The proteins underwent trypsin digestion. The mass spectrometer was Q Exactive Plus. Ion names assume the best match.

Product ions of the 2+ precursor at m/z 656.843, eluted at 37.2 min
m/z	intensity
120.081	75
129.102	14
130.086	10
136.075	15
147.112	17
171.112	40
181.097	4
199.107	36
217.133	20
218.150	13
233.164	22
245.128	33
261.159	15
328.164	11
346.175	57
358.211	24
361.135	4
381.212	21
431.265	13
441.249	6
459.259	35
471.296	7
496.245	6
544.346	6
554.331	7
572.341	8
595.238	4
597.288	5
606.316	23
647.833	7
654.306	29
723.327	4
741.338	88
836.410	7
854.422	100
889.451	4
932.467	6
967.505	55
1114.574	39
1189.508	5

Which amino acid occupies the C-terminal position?
K = lysine.

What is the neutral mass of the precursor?
Applying (m/z − 1.00728) × 2 yields 1311.671 Da.

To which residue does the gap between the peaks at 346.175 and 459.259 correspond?
Gap: 113.084 | Match: leucine or isoleucine (L/I) | Residue mass: 113.084

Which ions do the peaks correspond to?
- imm. F, 120.081
- y1-H2O, 129.102
- y1-NH3, 130.086
- imm. Y, 136.075
- y1, 147.112
- a2, 171.112
- b2-H2O, 181.097
- b2, 199.107
- internal PF-CO, 217.133
- y2, 218.150
- internal FL-CO, 233.164
- internal PF, 245.128
- internal FL, 261.159
- b3-H2O, 328.164
- b3, 346.175
- internal PFL, 358.211
- internal SGTD, 361.135
- y3, 381.212
- a4, 431.265
- b4-H2O, 441.249
- b4, 459.259
- internal PFLL, 471.296
- a5, 544.346
- b5-H2O, 554.331
- b5, 572.341
- y5, 597.288
- y11++, 606.316
- prec-H2O++, 647.833
- y6, 654.306
- y7-H2O, 723.327
- y7, 741.338
- y8-H2O, 836.410
- y8, 854.422
- b9, 932.467
- y9, 967.505
- y10, 1114.574

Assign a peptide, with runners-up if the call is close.
- TPFLLSGTDYAK 0.99

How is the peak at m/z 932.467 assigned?
The peak at m/z 932.467 is b9: the first 9 residues (TPFLLSGTD), charge 1+.